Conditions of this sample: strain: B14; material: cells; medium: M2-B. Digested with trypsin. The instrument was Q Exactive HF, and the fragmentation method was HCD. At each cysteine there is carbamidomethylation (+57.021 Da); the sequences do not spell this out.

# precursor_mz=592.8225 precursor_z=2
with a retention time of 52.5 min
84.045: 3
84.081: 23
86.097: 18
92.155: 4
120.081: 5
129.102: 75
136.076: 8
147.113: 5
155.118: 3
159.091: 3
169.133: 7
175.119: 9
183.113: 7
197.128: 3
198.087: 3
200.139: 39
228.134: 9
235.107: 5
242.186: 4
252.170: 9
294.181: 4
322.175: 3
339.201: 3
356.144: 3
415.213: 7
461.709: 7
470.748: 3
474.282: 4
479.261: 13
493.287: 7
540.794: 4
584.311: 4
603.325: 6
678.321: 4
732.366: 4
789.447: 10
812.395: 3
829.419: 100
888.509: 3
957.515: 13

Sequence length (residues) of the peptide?
It contains 9 residues.

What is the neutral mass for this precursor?
1183.630 Da = 2 × (m/z − 1.00728).

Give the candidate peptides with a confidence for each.
NLKPEEIWR
Est. probability: 0.99

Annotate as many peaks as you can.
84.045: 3 imm. E-H2O
84.081: 23 imm. K-NH3
86.097: 18 imm. L/I
92.155: 4 unknown
120.081: 5 unknown
129.102: 75 unknown
136.076: 8 unknown
147.113: 5 unknown
155.118: 3 unknown
159.091: 3 imm. W
169.133: 7 unknown
175.119: 9 y1
183.113: 7 unknown
197.128: 3 unknown
198.087: 3 unknown
200.139: 39 a2
228.134: 9 b2
235.107: 5 unknown
242.186: 4 internal LK
252.170: 9 unknown
294.181: 4 unknown
322.175: 3 unknown
339.201: 3 b3-NH3
356.144: 3 internal PEE
415.213: 7 y6²⁺
461.709: 7 unknown
470.748: 3 y7-NH3²⁺
474.282: 4 y3
479.261: 13 y7²⁺
493.287: 7 unknown
540.794: 4 unknown
584.311: 4 p-NH3²⁺
603.325: 6 y4
678.321: 4 unknown
732.366: 4 y5
789.447: 10 unknown
812.395: 3 y6-NH3
829.419: 100 y6
888.509: 3 unknown
957.515: 13 y7